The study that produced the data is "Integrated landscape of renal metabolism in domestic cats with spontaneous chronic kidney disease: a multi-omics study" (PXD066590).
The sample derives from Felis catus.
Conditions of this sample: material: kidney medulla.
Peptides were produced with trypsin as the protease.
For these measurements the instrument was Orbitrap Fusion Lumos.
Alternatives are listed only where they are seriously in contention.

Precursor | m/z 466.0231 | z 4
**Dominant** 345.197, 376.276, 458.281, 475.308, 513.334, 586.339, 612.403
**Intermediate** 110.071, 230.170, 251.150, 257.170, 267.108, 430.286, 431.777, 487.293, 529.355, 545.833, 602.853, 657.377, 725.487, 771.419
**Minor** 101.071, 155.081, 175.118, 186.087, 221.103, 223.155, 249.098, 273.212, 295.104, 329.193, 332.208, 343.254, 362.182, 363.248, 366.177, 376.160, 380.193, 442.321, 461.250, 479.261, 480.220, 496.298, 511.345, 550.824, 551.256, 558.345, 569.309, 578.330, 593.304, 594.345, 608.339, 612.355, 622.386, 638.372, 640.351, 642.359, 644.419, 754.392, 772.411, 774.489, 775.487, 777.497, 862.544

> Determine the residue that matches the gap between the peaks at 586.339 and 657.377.
For a gap of 71.038, the match is alanine (A), with residue mass 71.037.

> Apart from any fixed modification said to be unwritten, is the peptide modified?
The answer is yes: a TMT 6/10/11-plex tag on the N-terminus and a TMT 6/10/11-plex tag on K12.

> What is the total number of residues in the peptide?
Its length is 12 residues.

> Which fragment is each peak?
376.276 [y_1 +K(tmt)], 513.334 [y_2 +H], 257.170 [y_2++], 612.403 [y_3 +V], 725.487 [y_4 +L], 363.248 [y_4++], 862.544 [y_5 +H], 431.777 [y_5++], 496.298 [y_6++ +E], 545.833 [y_7++ +V], 602.853 [y_8++ +N], 638.372 [y_9++ +A], 345.197 [b_1 +(tmt)-D], 458.281 [b_2 +L], 586.339 [b_3 +Q], 657.377 [b_4 +A], 771.419 [b_5 +N], 487.293 [y_6-H2O++], 594.345 [y_8-NH3++], 569.309 [b_3-NH3], 640.351 [b_4-NH3], 754.392 [b_5-NH3], 430.286 [a_2], 558.345 [a_3], 186.087 [int AN], 223.155 [int HL-CO], 249.098 [int EH-H2O], 251.150 [int HL], 267.108 [int EH], 362.182 [int EHL-H2O], 366.177 [int VEH], 380.193 [int EHL], 479.261 [int VEHL], 480.220 [int NVEH], 101.071 [immonium Q], 110.071 [immonium H], 230.170 [whole tag]

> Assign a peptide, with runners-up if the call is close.
(tmt)-DLQANVEHLVHK(tmt) 99%